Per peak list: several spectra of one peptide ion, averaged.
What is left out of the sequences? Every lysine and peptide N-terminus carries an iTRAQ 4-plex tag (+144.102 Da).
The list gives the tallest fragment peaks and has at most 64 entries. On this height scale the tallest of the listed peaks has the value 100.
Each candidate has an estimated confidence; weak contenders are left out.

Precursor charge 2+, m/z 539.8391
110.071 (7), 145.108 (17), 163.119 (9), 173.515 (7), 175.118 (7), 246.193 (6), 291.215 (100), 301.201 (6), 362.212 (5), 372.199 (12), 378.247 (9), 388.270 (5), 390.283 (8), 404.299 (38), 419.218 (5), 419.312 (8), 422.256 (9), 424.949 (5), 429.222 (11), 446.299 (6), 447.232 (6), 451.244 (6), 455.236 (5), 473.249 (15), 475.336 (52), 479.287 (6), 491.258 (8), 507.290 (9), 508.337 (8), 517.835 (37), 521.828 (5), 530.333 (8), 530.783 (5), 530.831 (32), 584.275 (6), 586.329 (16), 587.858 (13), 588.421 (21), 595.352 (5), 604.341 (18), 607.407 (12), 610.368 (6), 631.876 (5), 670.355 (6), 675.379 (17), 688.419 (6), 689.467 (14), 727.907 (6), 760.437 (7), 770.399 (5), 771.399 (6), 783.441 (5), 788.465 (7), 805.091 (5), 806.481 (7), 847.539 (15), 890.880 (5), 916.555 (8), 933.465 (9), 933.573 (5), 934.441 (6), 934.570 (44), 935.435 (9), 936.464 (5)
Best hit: SGTTIALK (99%)
PTMs: only the fixed ones; Molecular formula: C42[13C]6H87N11[15N]2O14; Theoretical neutral mass: 1077.6637 Da; Explained intensity: 50%; Backbone bonds with an ion: 6 of 7; Residues whose order the peaks leave open: G2-T3
Ions assigned: {"145.108": "cleaved tag", "291.215": "y1", "362.212": "a3", "372.199": "b3-H2O", "404.299": "y2", "473.249": "b4-H2O", "475.336": "y3", "491.258": "b4", "530.831": "precursor-H2O++", "586.329": "b5-H2O", "588.421": "y4", "604.341": "b5", "675.379": "b6", "689.467": "y5", "788.465": "b7", "847.539": "y7"}

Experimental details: Sample from Plasmodium falciparum. These are HCD spectra.